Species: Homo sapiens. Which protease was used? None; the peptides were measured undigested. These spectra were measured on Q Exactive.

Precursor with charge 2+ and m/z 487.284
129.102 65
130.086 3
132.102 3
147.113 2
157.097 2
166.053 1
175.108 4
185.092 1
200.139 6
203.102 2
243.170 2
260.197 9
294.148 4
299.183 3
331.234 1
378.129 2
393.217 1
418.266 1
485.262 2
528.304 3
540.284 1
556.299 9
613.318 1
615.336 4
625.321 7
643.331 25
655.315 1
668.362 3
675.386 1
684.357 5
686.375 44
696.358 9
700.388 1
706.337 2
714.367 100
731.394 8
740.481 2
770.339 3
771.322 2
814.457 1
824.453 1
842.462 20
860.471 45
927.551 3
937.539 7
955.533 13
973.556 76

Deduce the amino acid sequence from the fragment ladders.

Precursor m/z = 487.284, charge = 2+, neutral mass = 972.553 Da.

y series, C-terminal residue first, counted from water plus a proton (19.018):
y1 132.102: +113.084 = L/I
y2 260.197: +128.095 = K
y3 331.234: +71.037 = A
y4 418.266: +87.032 = S
y6 675.386: +257.120 = possibly A + W, or E + K, or E + Q (order not shown)
From: last y ion; to: whole peptide (MH+); difference: 298.17 = residues left unassigned

b ions, from the N-terminus, starting at a proton (1.007):
b(n) 299.183: +298.176 = residues left unassigned
b(n) 485.262: +186.079 = W
b(n) 556.299: +71.037 = A
b(n) 643.331: +87.032 = S
b(n) 714.367: +71.036 = A
b(n) 842.462: +128.095 = K
The whole peptide (MH+ - H2O) lies 113.09 above the last b ion, matching L/I

Sequence with mass gaps: (298.176 Da)WASAKL. L stands for leucine or isoleucine, which have the same mass.

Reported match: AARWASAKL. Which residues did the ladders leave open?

298.176: AAR, 298.175 by calculation
The whole peptide comes to 972.550 Da, against 972.553 measured.

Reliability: 0.99
Fragment annotation: y1 (132.102) | y2-17 (243.170) | y2 (260.197) | b3 (299.183) | y3 (331.234) | y4 (418.266) | b4 (485.262) | a5 (528.304) | b5 (556.299) | a6 (615.336) | b6-18 (625.321) | b6 (643.331) | y6 (675.386) | a7 (686.375) | b7-18 (696.358) | b7 (714.367) | y7-17 (814.457) | b8-18 (824.453) | b8 (842.462) | parent (973.556)